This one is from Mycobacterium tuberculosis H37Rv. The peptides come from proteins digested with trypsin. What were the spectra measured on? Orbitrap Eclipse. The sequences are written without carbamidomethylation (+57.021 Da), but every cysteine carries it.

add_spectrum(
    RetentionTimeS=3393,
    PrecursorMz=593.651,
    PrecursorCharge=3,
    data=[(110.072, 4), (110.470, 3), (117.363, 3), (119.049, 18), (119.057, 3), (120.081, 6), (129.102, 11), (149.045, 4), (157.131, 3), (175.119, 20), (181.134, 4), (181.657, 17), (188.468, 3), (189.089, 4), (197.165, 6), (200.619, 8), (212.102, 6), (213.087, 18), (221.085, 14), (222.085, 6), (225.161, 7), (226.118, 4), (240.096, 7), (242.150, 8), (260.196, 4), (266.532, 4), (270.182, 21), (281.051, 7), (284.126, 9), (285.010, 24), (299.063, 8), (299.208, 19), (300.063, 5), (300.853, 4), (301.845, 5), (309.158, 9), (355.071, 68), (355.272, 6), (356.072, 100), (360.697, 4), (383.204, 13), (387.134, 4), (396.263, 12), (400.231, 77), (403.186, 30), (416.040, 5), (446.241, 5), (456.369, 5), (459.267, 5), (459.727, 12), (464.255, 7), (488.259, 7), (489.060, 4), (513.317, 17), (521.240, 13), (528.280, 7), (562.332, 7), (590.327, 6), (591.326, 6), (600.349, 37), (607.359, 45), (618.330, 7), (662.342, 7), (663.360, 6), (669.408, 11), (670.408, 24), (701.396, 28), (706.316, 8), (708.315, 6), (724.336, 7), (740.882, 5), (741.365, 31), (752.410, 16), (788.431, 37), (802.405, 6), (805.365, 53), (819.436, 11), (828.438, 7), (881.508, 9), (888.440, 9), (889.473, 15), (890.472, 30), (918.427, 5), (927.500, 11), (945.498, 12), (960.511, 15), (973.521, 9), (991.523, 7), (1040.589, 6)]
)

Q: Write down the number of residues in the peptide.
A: Its length is 18 residues.

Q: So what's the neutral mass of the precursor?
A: Result 1777.931 Da; calc: (m/z − 1.00728) × 3.

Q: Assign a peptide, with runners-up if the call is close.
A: KGLPPNPDATSTSLPGAR (almost certain)

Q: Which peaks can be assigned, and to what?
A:
y4	400.23
b6	607.36
y8	788.43
y6	600.35
b9	890.47
y7	701.40
y1	175.12
b3	299.21
y5	513.32
y9	889.47
y10	960.51
int PPNPD	521.24
y4-NH3	383.20
b4	396.26
b8	819.44
int PPN	309.16
b10-H2O	973.52
int PDA	284.13
y4^2+	200.62
b10	991.52
b6-NH3	590.33
b8-NH3	802.41
y15^2+	740.88
int PGA	226.12

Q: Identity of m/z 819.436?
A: Peak m/z 819.436 -> b8: the first 8 residues (KGLPPNPD), charge 1+.